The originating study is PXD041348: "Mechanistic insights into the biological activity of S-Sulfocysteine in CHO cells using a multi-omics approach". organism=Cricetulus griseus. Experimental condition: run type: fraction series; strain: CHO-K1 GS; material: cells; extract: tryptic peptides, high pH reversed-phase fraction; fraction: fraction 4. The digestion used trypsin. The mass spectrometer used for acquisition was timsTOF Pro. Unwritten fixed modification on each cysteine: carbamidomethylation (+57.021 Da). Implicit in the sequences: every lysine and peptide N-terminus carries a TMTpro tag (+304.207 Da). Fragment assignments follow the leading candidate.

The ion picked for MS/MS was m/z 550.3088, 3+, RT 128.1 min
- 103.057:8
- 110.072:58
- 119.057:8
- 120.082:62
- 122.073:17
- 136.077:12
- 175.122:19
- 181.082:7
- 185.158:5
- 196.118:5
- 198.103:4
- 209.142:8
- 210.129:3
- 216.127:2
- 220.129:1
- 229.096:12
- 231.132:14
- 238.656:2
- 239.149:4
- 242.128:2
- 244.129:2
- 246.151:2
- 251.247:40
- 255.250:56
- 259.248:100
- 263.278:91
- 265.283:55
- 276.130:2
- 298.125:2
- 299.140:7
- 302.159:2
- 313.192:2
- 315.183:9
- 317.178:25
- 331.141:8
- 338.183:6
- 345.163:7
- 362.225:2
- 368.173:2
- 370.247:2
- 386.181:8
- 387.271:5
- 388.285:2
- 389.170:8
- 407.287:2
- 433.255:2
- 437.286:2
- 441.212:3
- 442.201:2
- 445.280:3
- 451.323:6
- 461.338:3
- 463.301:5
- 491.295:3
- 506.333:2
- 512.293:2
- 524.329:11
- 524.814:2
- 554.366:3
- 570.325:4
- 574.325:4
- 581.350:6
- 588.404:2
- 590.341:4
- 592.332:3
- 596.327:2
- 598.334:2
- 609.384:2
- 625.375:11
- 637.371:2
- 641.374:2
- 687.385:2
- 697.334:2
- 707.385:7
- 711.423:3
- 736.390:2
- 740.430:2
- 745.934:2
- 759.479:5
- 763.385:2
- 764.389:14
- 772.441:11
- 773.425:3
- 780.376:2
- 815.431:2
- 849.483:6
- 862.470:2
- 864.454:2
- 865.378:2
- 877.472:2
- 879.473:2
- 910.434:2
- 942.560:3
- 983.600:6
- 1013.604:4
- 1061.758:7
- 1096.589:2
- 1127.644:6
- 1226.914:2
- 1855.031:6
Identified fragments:
y1 +R 175.12
y3 +VL 387.27
y4 +H 524.33
y5 +T 625.38
y5^2 313.19
y6 +F 772.44
y8 +GL 942.56
b1 +W 491.30
b2 +T 592.33
b4 +DG 764.39
b5 +L 877.47
y3-NH3 370.25
b2-H2O 574.33
a1 463.30
a4 736.39
a5 849.48
internal THV 338.18
internal FTH-H2O 368.17
internal FTH 386.18
immonium H 110.07
immonium F 120.08
Ranking:
#1 WTDGLFTHVLR | 98%
Mods: only the fixed ones | Calculated mass: 1647.9058 Da | Share of listed intensity explained: 26% | Neutral mass: 1647.905 Da | Specificity: one end was not made by the enzyme